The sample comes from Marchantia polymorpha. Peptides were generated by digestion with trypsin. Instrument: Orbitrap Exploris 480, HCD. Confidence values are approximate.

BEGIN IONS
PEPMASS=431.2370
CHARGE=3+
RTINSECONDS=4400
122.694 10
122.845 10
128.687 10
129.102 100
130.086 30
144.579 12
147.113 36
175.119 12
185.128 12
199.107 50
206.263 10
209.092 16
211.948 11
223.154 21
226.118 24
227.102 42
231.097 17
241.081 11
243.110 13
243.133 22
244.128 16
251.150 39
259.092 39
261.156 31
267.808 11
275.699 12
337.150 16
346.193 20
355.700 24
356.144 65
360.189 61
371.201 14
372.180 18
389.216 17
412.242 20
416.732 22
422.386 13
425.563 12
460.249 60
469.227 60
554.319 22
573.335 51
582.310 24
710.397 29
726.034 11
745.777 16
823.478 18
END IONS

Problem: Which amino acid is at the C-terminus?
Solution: Lysine (K)

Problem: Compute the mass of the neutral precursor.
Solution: M = (m/z − 1.00728) × 3 = 1290.689 Da.

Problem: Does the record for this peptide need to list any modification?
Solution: Negative.

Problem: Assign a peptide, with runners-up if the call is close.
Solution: PEEILHLAQNK
Confidence: 0.99

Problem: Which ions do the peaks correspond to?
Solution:
129.102: y1-H2O
130.086: y1-NH3
147.113: y1
185.128: int. LA
199.107: a2
209.092: b2-H2O
223.154: int. LH-CO
227.102: b2
231.097: int. EE-CO
241.081: int. EE-H2O
243.110: int. QN
243.133: int. EI
244.128: y2-NH3
251.150: int. LH
259.092: int. EE
261.156: y2
355.700: y6^2
356.144: b3
360.189: b6^2
371.201: y3-H2O
389.216: y3
412.242: y7^2
416.732: b7^2
425.563: prec-NH3^3
460.249: y4
469.227: b4
554.319: a5
573.335: y5
582.310: b5
710.397: y6
823.478: y7

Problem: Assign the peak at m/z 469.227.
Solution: The peak at m/z 469.227 comes from b4, that is, the first 4 residues (PEEI), charge 1+.